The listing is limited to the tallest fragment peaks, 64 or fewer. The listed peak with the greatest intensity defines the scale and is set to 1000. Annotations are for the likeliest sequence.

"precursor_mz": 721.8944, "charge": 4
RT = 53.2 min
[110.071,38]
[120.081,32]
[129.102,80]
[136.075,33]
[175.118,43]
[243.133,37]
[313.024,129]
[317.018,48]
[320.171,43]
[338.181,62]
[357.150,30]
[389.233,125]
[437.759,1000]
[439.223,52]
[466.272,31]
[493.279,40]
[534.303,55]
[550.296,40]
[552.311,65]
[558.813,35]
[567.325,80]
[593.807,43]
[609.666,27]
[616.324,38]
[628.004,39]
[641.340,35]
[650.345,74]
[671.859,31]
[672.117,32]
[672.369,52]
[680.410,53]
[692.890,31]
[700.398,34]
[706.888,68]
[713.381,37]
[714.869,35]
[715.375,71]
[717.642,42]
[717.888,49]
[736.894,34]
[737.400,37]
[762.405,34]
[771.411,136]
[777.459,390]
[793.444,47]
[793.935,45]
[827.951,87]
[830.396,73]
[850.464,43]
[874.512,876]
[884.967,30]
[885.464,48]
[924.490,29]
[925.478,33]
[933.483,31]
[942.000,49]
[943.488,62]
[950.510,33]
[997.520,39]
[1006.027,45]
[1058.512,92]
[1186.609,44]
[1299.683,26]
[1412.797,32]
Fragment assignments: 110.071 (Imm-H); 136.075 (Imm-Y); 175.118 (y1+); 243.133 (IE internal); 320.171 (b3-H2O+); 338.181 (b3+); 357.150 (NGGQ internal); 389.233 (y6++); 437.759 (y7++); 439.223 (b4+); 466.272 (y3+); 493.279 (y8-NH3++); 534.303 (b5-H2O+); 550.296 (y4-NH3+); 552.311 (b5+); 558.813 (y10++); 567.325 (y4+); 593.807 (b10++); 641.340 (b11-H2O++); 650.345 (b11++); 671.859 (y23++++); 672.369 (y12++); 680.410 (y5+); 700.398 (PPLTYK internal); 706.888 (b12++); 715.375 (b6+); 717.642 (p-NH3++++); 717.888 (p-NH3++++ iso1); 736.894 (y13++); 737.400 (y13++ iso1); 762.405 (b13-H2O++); 771.411 (b13++); 777.459 (y6+); 793.444 (y14++); 827.951 (b14++); 830.396 (b7+); 874.512 (y7+); 884.967 (b15++); 885.464 (b15++ iso1); 924.490 (y24+++); 925.478 (b8-H2O+); 933.483 (b17-NH3++); 942.000 (b17++); 943.488 (b8+); 997.520 (b18-NH3++); 1006.027 (b18++); 1058.512 (b9+); 1186.609 (b10+); 1299.683 (b11+); 1412.797 (b12+)
Assignment: ISHTLYDLDKIIELNGGQPPLTYKR
Est. probability: 0.99
Chemical formula: C131H210N34O39
Theoretical neutral mass: 2883.5494 Da
Precursor error: -0.3 ppm
Species: Homo sapiens
Neutral mass: 2883.548 Da
Residues whose order the peaks leave open: Y23-K24

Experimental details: Sample origin: Homo sapiens. Proteins were digested with trypsin. Dissociation method: HCD.